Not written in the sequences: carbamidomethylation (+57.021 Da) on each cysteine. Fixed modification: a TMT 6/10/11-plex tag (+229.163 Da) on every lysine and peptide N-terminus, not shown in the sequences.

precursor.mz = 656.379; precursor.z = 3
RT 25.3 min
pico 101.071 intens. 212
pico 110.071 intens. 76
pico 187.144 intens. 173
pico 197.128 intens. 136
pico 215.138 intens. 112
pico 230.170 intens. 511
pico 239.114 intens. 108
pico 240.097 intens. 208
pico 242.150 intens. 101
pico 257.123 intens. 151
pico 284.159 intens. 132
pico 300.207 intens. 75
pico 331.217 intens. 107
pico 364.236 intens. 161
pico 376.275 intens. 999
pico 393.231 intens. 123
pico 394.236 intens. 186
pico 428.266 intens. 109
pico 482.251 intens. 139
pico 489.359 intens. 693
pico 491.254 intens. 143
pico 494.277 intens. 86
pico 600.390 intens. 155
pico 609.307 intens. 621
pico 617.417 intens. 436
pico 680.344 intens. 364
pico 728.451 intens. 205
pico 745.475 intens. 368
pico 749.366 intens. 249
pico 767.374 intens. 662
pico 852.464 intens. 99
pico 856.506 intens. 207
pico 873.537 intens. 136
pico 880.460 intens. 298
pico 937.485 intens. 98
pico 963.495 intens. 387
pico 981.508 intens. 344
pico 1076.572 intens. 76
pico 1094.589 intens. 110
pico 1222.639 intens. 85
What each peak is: 376.28 = y1, 489.36 = y2, 617.42 = y3, 745.48 = y4, 873.54 = y5, 331.22 = b1, 494.28 = b2, 609.31 = b3, 680.34 = b4, 767.37 = b5, 880.46 = b6, 981.51 = b7, 1094.59 = b8, 1222.64 = b9, 600.39 = y3-NH3, 728.45 = y4-NH3, 856.51 = y5-NH3, 749.37 = b5-H2O, 963.50 = b7-H2O, 1076.57 = b8-H2O, 852.46 = a6, 187.14 = int(IT-CO), 197.13 = int(IT-H2O), 215.14 = int(IT), 242.15 = int(LQ), 257.12 = int(QQ), 101.07 = immonium Q, 230.17 = cleaved tag
Assignment: TYN[Deamidated]ASITLQQQLK (prob. 99%)
Cleavages seen: 12 of 12
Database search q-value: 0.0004
Observed mass: 1966.115 Da
Order not fixed by the main ion series: none

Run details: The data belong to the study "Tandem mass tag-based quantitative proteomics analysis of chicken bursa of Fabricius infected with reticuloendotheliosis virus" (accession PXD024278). Sample organism: Gallus gallus. Recorded for this sample: strain: specific-pathogen-free chicken; material: bursa of Fabricius; fraction: 5. Peptides were produced with trypsin as the protease. Instrument = Q Exactive Plus; fragmentation = HCD.